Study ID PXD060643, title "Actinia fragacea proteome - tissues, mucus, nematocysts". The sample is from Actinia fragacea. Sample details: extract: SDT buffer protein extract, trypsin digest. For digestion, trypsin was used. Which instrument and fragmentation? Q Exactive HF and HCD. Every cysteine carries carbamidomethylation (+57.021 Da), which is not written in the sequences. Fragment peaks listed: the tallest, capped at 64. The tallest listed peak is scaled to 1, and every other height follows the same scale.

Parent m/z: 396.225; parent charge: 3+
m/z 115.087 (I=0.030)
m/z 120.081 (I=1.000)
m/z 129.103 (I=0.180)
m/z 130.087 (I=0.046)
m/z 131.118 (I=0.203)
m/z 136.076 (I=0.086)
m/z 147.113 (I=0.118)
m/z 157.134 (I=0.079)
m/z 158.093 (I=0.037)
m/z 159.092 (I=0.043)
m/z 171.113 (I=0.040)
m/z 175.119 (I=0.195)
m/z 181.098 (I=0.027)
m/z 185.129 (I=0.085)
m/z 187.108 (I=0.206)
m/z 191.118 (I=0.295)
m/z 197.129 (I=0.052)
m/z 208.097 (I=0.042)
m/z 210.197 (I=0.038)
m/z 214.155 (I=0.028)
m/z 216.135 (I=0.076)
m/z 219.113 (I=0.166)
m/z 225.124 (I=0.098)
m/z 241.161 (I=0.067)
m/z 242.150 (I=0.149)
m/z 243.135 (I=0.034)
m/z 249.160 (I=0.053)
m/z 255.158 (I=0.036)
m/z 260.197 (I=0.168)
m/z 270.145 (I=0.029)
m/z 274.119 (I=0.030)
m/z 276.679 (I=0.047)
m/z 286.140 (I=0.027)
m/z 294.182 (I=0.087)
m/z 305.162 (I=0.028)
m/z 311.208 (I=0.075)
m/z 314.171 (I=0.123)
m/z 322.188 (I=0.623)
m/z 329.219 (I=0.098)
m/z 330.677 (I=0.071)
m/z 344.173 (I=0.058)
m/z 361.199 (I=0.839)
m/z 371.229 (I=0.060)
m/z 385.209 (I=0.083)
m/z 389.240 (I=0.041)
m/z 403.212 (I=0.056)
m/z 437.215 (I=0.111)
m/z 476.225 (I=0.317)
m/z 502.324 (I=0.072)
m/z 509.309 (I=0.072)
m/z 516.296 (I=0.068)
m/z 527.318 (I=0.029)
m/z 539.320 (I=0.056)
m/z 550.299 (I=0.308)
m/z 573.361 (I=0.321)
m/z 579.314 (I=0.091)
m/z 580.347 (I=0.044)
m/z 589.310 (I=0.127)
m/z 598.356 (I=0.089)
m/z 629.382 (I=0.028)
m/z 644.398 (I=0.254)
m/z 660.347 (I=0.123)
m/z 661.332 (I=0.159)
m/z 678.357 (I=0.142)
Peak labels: 361.199 y2, 476.225 y3, 175.119 y1, 589.310 y4, 660.347 y5, 329.219 b3, 598.356 b6, 216.135 b2, 311.208 b3-H2O, 509.309 b5-H2O, 330.677 y5++, 344.173 y2-NH3, 580.347 b6-H2O, 159.092 W immonium, 158.093 y1-NH3, 255.158 b5-H2O++, 527.318 b5, 270.145 PTA internal
Peptide call: SKLPTALDWR (near certain, 99%)
Molecular formula: C54H87N15O15
Calculated monoisotopic mass: 1185.6506 Da
Cleavages seen: 7 of 9
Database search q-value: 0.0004
Protein: cathepsin X (LOC116298646, A0A6P8I3A7)
Observed mass: 1185.653 Da
Specificity: one end was not made by the enzyme
Stretches of unproven order: S1-K2, P4-T5